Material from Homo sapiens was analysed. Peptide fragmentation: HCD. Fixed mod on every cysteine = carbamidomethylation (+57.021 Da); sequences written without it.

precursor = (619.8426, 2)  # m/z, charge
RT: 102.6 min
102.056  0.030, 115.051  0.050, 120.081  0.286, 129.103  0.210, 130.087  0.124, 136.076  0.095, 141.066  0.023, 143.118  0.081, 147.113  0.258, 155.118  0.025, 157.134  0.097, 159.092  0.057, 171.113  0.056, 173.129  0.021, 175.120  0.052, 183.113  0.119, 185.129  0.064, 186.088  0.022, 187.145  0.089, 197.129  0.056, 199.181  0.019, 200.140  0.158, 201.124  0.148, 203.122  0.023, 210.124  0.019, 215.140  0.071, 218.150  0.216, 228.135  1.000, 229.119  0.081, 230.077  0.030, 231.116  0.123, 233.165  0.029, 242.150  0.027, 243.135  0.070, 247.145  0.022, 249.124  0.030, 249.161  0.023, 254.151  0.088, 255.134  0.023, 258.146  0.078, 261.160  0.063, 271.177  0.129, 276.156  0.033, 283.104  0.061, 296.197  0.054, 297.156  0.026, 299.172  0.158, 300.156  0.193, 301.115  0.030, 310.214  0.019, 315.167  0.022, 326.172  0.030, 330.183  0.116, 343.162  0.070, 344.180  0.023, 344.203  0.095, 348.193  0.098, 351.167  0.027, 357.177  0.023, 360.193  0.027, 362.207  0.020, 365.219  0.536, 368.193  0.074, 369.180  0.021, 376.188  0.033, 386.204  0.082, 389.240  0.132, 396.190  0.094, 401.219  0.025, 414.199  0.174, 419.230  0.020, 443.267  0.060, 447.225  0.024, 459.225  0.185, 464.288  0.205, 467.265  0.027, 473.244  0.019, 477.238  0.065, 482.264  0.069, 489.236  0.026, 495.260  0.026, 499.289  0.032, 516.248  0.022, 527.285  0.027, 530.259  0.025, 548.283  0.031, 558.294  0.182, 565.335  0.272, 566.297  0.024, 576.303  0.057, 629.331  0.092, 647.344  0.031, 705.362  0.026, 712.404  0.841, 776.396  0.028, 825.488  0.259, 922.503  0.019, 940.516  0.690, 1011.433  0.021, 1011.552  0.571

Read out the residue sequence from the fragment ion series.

For precursor m/z 619.8426 and charge 2+: neutral mass 1237.671 Da.

y ions, from the C-terminus, starting at water plus a proton (19.018):
y1 147.113: +128.095 = K
y2 218.150: +71.037 = A
y3 365.219: +147.069 = F
y4 464.288: +99.069 = V
y5 565.335: +101.047 = T
y6 712.404: +147.069 = F
y7 825.488: +113.084 = L/I
y8 940.516: +115.028 = D
y9 1011.552: +71.036 = A
Subtract the last y ion from the whole peptide (MH+): 227.13 = a gap consistent with A + R, or L/I + N, or Q + V

Start at 1.007 (a proton) and follow the b series from the N-terminus:
b 115.051: +114.044 = perhaps N, or G + G
b 228.135: +113.084 = L/I
b 299.172: +71.037 = A
b 414.199: +115.027 = D
b 527.285: +113.086 = L/I

Partial sequence: [114.044 Da]LADLFTVFAK. L = Leu or Ile.

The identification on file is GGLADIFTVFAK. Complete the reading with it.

Gap 114.044 -> GG (114.043)
Peptide mass: 1237.671 Da (calculated).

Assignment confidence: 99%
Fragment assignments: [(228.135, "b3"), (712.404, "y6"), (940.516, "y8"), (1011.552, "y9"), (365.219, "y3"), (120.081, "imm. F"), (565.335, "y5"), (825.488, "y7"), (147.113, "y1"), (218.150, "y2"), (129.103, "y1-H2O"), (464.288, "y4"), (300.156, "LAD internal"), (414.199, "b5"), (299.172, "b4"), (200.140, "a3"), (201.124, "y2-NH3"), (271.177, "a4"), (130.087, "y1-NH3"), (231.116, "FT-H2O internal"), (348.193, "y3-NH3"), (157.134, "LA-CO internal"), (396.190, "b5-H2O"), (386.204, "a5"), (229.119, "DI internal"), (143.118, "GL-CO internal"), (477.238, "DIFT internal"), (185.129, "LA internal"), (261.160, "IF internal"), (171.113, "GL internal"), (115.051, "b2"), (376.188, "DIF internal"), (499.289, "a6"), (249.124, "FT internal"), (233.165, "IF-CO internal"), (527.285, "b6"), (242.150, "GLA internal"), (495.260, "FTVF internal"), (447.225, "ADIF internal"), (357.177, "GLAD internal"), (247.145, "VF internal"), (419.230, "TVFA internal"), (362.207, "IFT internal"), (210.124, "b3-H2O"), (922.503, "y8-H2O")]